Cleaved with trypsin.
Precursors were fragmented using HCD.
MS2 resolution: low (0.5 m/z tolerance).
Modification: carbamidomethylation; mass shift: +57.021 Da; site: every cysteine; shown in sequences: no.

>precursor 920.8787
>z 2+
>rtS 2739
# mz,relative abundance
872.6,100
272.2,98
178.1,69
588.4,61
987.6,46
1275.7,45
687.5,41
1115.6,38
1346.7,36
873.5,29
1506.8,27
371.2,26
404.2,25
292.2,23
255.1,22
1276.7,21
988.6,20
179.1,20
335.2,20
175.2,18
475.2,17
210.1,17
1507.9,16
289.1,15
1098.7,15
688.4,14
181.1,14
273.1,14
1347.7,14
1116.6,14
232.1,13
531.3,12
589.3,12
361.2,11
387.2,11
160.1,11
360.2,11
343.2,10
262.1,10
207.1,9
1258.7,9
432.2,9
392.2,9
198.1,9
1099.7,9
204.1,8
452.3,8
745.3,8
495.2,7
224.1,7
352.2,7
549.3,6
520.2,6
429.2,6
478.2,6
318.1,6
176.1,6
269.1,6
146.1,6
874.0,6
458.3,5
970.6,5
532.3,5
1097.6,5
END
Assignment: [Carbamyl]-YQCACQDGQVGCVPR (70%)
Observed mass: 1839.743 Da
Identified fragments:
175.2,y1
272.2,y2
371.2,y3
531.3,y4
588.4,y5
687.5,y6
872.6,y8
987.6,y9
1115.6,y10
1275.7,y11
1346.7,y12
1506.8,y13
207.1,b1
335.2,b2
495.2,b3
970.6,y9-NH3
1097.6,y10-H2O
1098.7,y10-NH3
1258.7,y11-NH3
318.1,b2-NH3
478.2,b3-NH3
549.3,b4-NH3
532.3,y4 iso1
589.3,y5 iso1
688.4,y6 iso1
873.5,y8 iso1
988.6,y9 iso1
1099.7,y10-NH3 iso1
1116.6,y10 iso1
1276.7,y11 iso1
1347.7,y12 iso1
1507.9,y13 iso1